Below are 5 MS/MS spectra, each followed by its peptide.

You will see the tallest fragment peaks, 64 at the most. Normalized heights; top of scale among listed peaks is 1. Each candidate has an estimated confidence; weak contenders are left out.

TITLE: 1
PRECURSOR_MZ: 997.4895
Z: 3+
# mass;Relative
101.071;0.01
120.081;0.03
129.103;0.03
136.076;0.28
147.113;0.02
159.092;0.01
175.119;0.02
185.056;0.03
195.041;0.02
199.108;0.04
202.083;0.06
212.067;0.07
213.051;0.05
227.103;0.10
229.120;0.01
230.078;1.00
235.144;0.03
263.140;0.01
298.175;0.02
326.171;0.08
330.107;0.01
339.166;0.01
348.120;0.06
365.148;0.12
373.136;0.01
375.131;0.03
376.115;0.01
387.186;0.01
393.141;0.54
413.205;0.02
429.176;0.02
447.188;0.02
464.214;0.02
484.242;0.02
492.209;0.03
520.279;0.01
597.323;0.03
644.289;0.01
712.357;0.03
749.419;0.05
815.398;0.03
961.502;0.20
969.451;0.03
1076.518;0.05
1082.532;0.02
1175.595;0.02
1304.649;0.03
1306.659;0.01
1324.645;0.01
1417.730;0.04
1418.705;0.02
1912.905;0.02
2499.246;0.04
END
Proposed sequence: DNYVPEVSALDQEIIEVDPDTKEMLK
Confidence in the match: high, 90%
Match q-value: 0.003
Species: Homo sapiens
Fragment matches: y_1 = 147.113 | y_4 = 520.279 | y_6 = 749.419 | y_8 = 961.502 | y_9 = 1076.518 | y_10 = 1175.595 | y_11 = 1304.649 | y_12 = 1417.730 | y_22 = 2499.246 | b_2 = 230.078 | b_3 = 393.141 | b_4 = 492.209 | y_1-H2O = 129.103 | b_2-H2O = 212.067 | b_2-NH3 = 213.051 | b_3-H2O = 375.131 | b_3-NH3 = 376.115 | a_2 = 202.083 | a_3 = 365.148 | a_4 = 464.214 | int. PE-CO = 199.108 | int. PE = 227.103 | int. EV = 229.120 | int. YV-CO = 235.144 | int. YV = 263.140 | int. VPE = 326.171 | int. DQE = 373.136 | int. EVSA = 387.186 | int. PEVS = 413.205 | int. PEVSA = 484.242 | int. PEVSAL = 597.323 | imm. Q = 101.071 | imm. Y = 136.076

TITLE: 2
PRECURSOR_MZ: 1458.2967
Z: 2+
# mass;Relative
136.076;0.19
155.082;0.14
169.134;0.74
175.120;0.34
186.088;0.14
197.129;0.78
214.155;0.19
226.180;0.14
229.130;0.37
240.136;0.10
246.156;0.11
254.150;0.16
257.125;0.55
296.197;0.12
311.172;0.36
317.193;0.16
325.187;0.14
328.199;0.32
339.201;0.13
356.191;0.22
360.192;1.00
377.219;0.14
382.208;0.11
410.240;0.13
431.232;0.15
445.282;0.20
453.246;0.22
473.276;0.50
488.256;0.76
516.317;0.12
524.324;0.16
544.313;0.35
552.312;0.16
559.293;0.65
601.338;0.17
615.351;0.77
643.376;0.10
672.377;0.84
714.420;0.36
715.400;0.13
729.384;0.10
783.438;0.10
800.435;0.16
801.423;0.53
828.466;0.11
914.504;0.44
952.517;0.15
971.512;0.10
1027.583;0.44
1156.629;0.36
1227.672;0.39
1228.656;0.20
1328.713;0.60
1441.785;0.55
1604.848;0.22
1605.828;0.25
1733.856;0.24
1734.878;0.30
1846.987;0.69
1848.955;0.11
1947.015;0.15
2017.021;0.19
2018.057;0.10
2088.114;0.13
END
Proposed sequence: VGAGAPVYLAAVLEYLTAEILELAGNAAR
Confidence in the match: very high, 99%
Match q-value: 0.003
Fragment matches: y_1 = 175.120 | y_2 = 246.156 | y_3 = 317.193 | y_4 = 431.232 | y_5 = 488.256 | y_6 = 559.293 | y_7 = 672.377 | y_8 = 801.423 | y_9 = 914.504 | y_10 = 1027.583 | y_11 = 1156.629 | y_12 = 1227.672 | y_13 = 1328.713 | y_14 = 1441.785 | y_15 = 1604.848 | y_17 = 1846.987 | y_20 = 2088.114 | b_5 = 356.191 | b_6 = 453.246 | b_7 = 552.312 | b_9 = 828.466 | y_2-NH3 = 229.130 | b_11-H2O = 952.517 | a_5 = 328.199 | int. PV-CO = 169.134 | int. NA = 186.088 | int. PV = 197.129 | int. NAA = 257.125 | int. GAPV = 325.187 | int. PVY = 360.192 | int. PVYL = 473.276 | int. PVYLA = 544.313 | int. PVYLAA = 615.351 | imm. Y = 136.076

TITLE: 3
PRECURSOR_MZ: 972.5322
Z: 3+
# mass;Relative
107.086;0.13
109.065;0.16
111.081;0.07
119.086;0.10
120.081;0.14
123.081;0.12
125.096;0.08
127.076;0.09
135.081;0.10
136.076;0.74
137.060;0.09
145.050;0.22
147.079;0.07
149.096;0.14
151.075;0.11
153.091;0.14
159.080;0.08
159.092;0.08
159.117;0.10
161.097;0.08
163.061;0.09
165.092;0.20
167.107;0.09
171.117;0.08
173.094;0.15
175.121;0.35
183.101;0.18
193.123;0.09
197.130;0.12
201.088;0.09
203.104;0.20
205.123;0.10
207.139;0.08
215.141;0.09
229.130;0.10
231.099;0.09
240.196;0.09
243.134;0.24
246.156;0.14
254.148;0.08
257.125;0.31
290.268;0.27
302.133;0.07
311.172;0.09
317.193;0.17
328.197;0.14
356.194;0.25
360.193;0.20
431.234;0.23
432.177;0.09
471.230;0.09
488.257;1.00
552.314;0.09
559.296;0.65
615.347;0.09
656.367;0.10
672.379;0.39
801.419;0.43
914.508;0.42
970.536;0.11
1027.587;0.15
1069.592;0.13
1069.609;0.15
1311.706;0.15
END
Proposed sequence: VGAGAPVYLAAVLEYLTAEILELAGNAAR
Confidence in the match: very high, 99%
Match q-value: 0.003
Fragment matches: y_1 = 175.121 | y_2 = 246.156 | y_3 = 317.193 | y_4 = 431.234 | y_5 = 488.257 | y_6 = 559.296 | y_7 = 672.379 | y_8 = 801.419 | y_9 = 914.508 | y_10 = 1027.587 | b_5 = 356.194 | b_7 = 552.314 | b_11 = 970.536 | b_12 = 1069.609 | y_2-NH3 = 229.130 | y_5-NH3 = 471.230 | a_5 = 328.197 | int. TA = 173.094 | int. PV = 197.130 | int. AE = 201.088 | int. LT = 215.141 | int. LE = 243.134 | int. NAA = 257.125 | int. TAE = 302.133 | int. PVY = 360.193 | int. PVYLAA = 615.347 | imm. Y = 136.076

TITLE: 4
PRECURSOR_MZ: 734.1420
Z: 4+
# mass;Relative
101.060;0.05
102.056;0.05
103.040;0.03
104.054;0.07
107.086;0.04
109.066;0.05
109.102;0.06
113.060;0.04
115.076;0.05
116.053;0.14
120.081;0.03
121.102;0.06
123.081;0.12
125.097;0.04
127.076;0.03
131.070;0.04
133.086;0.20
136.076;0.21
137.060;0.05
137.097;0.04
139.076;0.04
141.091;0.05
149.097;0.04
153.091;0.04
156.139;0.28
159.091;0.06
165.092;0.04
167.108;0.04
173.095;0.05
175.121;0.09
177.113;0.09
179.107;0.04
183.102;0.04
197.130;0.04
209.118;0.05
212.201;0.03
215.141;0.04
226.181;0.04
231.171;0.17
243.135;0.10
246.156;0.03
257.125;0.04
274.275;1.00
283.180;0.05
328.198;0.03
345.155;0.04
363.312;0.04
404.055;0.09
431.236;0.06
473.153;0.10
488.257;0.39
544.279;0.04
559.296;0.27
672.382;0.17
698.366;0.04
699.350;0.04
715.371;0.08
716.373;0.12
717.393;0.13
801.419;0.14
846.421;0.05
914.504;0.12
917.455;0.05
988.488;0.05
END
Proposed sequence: VGAGAPVYMAAVLEYLTAEILELAGNAAR
Confidence in the match: high, 90%
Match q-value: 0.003
Fragment matches: y_1 = 175.121 | y_2 = 246.156 | y_4 = 431.236 | y_5 = 488.257 | y_6 = 559.296 | y_7 = 672.382 | y_8 = 801.419 | y_9 = 914.504 | b_8 = 715.371 | b_9 = 846.421 | b_10 = 917.455 | b_11 = 988.488 | int. NAA = 257.125 | imm. E = 102.056 | imm. M = 104.054 | imm. Y = 136.076

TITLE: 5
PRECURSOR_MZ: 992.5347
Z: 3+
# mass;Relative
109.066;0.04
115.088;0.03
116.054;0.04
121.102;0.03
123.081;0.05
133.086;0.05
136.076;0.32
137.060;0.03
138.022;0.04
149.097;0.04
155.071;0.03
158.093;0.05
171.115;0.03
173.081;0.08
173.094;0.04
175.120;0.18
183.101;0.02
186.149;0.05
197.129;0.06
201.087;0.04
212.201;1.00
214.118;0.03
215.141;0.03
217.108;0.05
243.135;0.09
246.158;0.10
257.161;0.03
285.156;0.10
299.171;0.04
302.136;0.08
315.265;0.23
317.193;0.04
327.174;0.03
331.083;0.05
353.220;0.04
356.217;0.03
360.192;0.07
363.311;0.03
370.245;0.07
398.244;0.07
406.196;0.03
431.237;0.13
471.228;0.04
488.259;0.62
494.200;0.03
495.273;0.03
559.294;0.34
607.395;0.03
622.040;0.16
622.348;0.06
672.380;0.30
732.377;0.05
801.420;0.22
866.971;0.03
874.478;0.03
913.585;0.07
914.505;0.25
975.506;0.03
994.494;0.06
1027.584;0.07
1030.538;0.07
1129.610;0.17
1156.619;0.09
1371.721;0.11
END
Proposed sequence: IGVGAPVYMAAVLEYLTAEILELAGNAAR
Confidence in the match: very high, 99%
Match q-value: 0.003
Species: Homo sapiens
Fragment matches: y_1 = 175.120 | y_2 = 246.158 | y_3 = 317.193 | y_4 = 431.237 | y_5 = 488.259 | y_6 = 559.294 | y_7 = 672.380 | y_8 = 801.420 | y_9 = 914.505 | y_10 = 1027.584 | y_11 = 1156.619 | b_2 = 171.115 | b_5 = 398.244 | b_11 = 1030.538 | b_12 = 1129.610 | b_14 = 1371.721 | y_1-NH3 = 158.093 | y_5-NH3 = 471.228 | a_5 = 370.245 | int. TA = 173.094 | int. PV = 197.129 | int. AE = 201.087 | int. GVG = 214.118 | int. LT = 215.141 | int. LE = 243.135 | int. GVGA = 285.156 | int. TAE = 302.136 | int. EIL = 356.217 | int. PVY = 360.192 | int. LEY = 406.196 | imm. Y = 136.076

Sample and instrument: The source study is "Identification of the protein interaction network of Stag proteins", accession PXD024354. Material from Homo sapiens was analysed. Sample conditions: strain: HCT116 RAD21-mAID-mClover OsTIR1; material: chromatin-bound protein immunoprecipitate. For digestion, trypsin was used. Acquisition was done on Q Exactive. Note that fragments of known charge are reported as if singly charged.